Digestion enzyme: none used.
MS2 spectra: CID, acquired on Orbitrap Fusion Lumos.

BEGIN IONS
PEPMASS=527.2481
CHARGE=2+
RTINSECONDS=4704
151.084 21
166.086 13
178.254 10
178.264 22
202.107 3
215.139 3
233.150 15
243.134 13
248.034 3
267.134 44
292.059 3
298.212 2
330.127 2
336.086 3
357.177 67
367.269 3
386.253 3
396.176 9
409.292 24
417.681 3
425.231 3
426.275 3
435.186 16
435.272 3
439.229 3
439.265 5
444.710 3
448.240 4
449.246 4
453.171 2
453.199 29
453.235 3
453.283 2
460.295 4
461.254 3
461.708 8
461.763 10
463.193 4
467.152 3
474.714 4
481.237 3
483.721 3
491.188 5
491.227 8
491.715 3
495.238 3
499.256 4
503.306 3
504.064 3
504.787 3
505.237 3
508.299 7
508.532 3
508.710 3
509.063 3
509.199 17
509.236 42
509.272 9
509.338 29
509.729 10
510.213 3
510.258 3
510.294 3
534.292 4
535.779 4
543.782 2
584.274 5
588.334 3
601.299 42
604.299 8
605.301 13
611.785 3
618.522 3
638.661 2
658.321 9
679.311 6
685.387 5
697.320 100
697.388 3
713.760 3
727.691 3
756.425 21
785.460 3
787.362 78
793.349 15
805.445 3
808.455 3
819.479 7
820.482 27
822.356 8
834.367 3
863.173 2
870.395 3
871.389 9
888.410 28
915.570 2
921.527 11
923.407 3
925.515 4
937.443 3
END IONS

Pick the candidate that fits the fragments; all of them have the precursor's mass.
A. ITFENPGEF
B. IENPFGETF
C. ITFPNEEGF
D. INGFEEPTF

B, sequence IENPFGETF. b and y ions that find a matching peak: 4 for A, 11 for B, 3 for C and 4 for D.

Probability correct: 99%
Fragment ions: 166.086 (y1) | 215.139 (a2) | 243.134 (b2) | 267.134 (y2) | 357.177 (b3) | 396.176 (y3) | 435.186 (y4-H2O) | 453.199 (y4) | 584.274 (b5-NH3) | 601.299 (b5) | 658.321 (b6) | 679.311 (y6-H2O) | 697.320 (y6) | 787.362 (b7) | 793.349 (y7-H2O) | 870.395 (b8-H2O) | 871.389 (b8-NH3) | 888.410 (b8)